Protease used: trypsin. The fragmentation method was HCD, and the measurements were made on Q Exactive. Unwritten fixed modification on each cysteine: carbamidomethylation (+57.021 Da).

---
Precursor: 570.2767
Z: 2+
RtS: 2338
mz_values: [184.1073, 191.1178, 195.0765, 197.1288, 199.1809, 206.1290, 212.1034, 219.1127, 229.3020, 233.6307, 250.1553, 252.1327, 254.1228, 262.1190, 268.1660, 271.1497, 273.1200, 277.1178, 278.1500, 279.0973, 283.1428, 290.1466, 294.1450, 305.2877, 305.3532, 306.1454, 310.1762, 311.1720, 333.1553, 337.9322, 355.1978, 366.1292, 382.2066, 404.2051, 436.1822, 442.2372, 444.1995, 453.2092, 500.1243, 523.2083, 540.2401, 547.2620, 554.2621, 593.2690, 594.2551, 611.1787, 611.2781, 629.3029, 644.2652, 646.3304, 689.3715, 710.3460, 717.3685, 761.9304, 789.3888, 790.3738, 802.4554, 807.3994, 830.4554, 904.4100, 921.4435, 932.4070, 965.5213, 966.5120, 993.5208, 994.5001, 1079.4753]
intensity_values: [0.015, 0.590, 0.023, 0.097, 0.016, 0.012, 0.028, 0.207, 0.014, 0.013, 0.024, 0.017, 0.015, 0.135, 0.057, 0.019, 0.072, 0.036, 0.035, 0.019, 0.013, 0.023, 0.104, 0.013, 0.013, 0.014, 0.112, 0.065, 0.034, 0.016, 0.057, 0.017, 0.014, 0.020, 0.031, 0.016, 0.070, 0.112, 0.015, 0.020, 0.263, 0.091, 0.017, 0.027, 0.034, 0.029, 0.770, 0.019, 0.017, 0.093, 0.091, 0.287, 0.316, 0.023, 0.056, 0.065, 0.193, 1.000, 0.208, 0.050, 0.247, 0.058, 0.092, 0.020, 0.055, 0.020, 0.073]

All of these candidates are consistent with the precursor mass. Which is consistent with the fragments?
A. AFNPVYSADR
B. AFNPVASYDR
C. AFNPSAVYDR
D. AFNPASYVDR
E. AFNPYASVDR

B, AFNPVASYDR. Compare the matched b and y ions: 9 for A, 11 for B, 8 for C, 7 for D and 8 for E.

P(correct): 99%
Fragment annotation: internal NP-CO = 184.1073, a2 = 191.1178, internal PV = 197.1288, internal NP = 212.1034, b2 = 219.1127, internal FN = 262.1190, internal PVA = 268.1660, y2-NH3 = 273.1200, internal YD = 279.0973, y2 = 290.1466, y5++ = 306.1454, internal NPV = 311.1720, b3 = 333.1553, internal PVAS = 355.1978, internal SYD = 366.1292, internal NPVA = 382.2066, y7++ = 404.2051, y3-NH3 = 436.1822, y3 = 453.2092, y4 = 540.2401, y5-H2O = 593.2690, y5-NH3 = 594.2551, y5 = 611.2781, y6 = 710.3460, y7-H2O = 789.3888, y7-NH3 = 790.3738, y7 = 807.3994, y8-NH3 = 904.4100, y8 = 921.4435
Likely also present: NRFEVALYK (2+), giving b2 = 271.1497, y2 = 310.1762, b4 = 547.2620, b5 = 646.3304, b6 = 717.3685, b7 = 830.4554, b8 = 993.5208